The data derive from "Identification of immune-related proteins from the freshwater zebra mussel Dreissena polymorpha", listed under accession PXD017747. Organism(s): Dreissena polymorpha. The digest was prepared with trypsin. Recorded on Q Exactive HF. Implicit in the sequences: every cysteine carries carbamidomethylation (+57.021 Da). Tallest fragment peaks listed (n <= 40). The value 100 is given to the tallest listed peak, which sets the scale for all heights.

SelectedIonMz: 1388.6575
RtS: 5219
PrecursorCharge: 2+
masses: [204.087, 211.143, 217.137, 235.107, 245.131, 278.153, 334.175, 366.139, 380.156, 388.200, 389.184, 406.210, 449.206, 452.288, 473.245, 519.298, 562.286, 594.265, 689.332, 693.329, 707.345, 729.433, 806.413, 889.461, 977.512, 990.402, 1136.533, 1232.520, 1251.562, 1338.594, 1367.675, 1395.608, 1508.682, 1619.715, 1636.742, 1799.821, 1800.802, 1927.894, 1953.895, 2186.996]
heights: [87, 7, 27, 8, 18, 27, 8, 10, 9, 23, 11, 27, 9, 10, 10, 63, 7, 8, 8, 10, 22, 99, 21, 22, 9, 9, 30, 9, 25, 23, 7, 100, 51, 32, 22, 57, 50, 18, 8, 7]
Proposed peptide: no confident match
Observed mass: 2775.300 Da